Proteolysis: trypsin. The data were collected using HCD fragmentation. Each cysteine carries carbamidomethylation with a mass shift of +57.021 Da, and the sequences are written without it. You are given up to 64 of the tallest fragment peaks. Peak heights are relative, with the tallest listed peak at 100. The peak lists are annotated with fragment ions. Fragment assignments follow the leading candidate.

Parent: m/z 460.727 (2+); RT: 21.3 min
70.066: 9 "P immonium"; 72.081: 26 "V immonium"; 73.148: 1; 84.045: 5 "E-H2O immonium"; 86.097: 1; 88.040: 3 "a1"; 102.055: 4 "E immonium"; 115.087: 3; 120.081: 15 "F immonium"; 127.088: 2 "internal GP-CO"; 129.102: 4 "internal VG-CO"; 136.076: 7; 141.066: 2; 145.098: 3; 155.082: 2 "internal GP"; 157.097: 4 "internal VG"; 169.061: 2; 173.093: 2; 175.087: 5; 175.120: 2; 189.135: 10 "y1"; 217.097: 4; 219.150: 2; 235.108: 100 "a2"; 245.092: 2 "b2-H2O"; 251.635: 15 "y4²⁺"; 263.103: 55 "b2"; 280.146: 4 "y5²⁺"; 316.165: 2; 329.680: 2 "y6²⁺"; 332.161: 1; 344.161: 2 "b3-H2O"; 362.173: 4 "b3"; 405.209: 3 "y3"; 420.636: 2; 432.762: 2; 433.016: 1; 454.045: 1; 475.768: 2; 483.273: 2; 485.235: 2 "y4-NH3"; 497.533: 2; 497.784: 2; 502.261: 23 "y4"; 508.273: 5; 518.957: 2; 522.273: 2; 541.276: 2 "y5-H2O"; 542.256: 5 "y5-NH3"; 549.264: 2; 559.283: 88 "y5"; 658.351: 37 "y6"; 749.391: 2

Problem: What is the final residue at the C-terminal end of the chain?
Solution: Residue: arginine (R).

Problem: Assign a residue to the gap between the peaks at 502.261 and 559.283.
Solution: The two peaks differ by 57.022; this matches glycine (G), residue mass 57.021.

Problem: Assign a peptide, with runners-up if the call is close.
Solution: DFVGPSER(me)
Confidence: almost certain
Other candidates: -